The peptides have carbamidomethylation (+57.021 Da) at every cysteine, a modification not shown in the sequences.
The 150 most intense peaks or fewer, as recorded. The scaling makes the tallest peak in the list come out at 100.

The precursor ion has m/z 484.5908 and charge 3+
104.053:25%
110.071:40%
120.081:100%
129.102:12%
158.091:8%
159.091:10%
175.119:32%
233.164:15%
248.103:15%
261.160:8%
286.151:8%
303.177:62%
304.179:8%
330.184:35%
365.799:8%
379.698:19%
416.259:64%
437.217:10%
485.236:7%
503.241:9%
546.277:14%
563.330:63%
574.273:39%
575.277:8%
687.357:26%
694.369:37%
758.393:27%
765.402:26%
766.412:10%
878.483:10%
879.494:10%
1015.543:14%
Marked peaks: 175.119 y1 +R | 303.177 y3 +AG | 416.259 y4 +L | 563.330 y5 +F | 694.369 y6 +M | 765.402 y7 +A | 878.483 y8 +L | 1015.543 y9 +H | 437.217 b4 | 574.273 b5 +H | 687.357 b6 +L | 758.393 b7 +A | 379.698 b7++ | 158.091 y1-NH3 | 286.151 y3-NH3 | 546.277 a5 | 233.164 int(FL-CO) | 261.160 int(FL) | 104.053 Imm-M | 110.071 Imm-H | 120.081 Imm-F | 304.179 y3 isotope | 575.277 b5 isotope | 766.412 y7 isotope | 879.494 y8 isotope
Top candidate: ADLHHLAMFLAGR (99%)
Calculated mass: 1450.7503 Da; Error: +0.2 ppm; Explained intensity: 87%; Stretches of unproven order: A1-H4, A11-G12

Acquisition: The digesting enzyme was trypsin. Tandem mass spectra were obtained on Q Exactive.